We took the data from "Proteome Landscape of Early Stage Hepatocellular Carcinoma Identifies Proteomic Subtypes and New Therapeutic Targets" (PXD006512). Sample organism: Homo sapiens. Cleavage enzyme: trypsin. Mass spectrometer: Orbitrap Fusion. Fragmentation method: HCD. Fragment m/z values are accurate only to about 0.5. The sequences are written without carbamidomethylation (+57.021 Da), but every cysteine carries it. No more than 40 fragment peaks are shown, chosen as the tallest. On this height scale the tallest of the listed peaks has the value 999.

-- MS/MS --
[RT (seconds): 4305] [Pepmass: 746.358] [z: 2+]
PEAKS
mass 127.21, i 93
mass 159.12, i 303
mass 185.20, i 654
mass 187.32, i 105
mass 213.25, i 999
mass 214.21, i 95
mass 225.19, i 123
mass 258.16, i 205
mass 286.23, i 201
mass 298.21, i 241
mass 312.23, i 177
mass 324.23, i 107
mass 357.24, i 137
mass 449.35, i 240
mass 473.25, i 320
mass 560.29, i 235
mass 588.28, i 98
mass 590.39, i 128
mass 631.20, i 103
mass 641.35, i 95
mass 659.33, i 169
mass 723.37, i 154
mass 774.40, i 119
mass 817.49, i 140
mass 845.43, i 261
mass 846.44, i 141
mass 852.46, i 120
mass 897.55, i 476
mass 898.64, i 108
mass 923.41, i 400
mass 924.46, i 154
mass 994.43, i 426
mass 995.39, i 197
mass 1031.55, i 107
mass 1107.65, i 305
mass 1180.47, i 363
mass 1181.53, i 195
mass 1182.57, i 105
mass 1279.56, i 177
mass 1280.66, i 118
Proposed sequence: VLVWAAEYSHWM
Estimated confidence: 99%
Formula: C72H98N16O17S
Share of listed intensity explained: 56%
Bonds covered: 8 of 11
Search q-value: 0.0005
Measured neutral mass: 1490.701 Da
Residues the ladder does not order: V1-L2, H10-M12
Annotation: 213.25 (b2+), 185.20 (a2+), 994.43 (y8+), 923.41 (y7+), 1180.47 (y9+), 473.25 (y3+), 159.12 (imm W), 560.29 (y4+), 995.39 (y8+ 13C), 1181.53 (y9+ 13C), 312.23 (b3+), 1279.56 (y10+), 723.37 (y5+), 924.46 (y7+ 13C), 852.46 (y6+), 1280.66 (y10+ 13C)